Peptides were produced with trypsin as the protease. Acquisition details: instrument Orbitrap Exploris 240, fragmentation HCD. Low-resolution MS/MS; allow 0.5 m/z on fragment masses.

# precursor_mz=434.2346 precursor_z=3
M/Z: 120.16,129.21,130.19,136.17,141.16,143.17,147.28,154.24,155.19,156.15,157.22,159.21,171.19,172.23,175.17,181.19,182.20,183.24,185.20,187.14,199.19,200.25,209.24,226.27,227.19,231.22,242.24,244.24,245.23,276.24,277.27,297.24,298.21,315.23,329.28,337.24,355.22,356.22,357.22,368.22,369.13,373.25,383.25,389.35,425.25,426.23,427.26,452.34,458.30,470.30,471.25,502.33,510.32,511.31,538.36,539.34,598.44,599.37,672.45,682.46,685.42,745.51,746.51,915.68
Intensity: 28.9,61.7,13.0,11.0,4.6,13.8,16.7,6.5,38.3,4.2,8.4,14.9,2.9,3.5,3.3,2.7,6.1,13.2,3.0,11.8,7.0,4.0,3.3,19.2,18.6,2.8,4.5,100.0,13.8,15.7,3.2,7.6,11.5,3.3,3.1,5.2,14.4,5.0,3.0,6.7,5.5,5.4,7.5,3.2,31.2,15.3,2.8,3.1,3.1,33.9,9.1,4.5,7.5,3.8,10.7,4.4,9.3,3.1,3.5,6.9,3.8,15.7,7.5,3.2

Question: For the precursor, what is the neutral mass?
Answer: Subtract 1.00728 from the m/z and multiply the result by 3: 1299.682 Da.

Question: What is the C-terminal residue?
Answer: Lysine, i.e. K.

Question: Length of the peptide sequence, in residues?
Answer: 12 residues long.

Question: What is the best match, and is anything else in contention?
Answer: QADAGIFKPEPK
P(correct): 99%
Other possibilities: nothing close

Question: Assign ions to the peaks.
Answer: 120.16 (immonium F); 129.21 (y1-H2O); 147.28 (y1); 172.23 (a2); 182.20 (b2-H2O); 183.24 (b2-NH3); 187.14 (y3^2); 226.27 (y2-H2O); 244.24 (y2); 297.24 (b3-H2O); 298.21 (b3-NH3); 315.23 (b3); 355.22 (y3-H2O); 425.25 (b5-H2O); 452.34 (y4-H2O); 458.30 (y8^2); 470.30 (y4); 471.25 (y4+i); 538.36 (b6-H2O); 598.44 (y5); 599.37 (y5+i); 685.42 (b7-H2O); 745.51 (y6); 746.51 (y6+i); 915.68 (y8)

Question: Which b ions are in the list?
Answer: b3.

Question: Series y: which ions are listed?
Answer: y1, y2, y3, y4, y5, y6 and y8.

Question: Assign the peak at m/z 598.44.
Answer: Identity of m/z 598.44: y5 - the last 5 residues (KPEPK), charge 1+.

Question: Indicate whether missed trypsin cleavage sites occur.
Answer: None.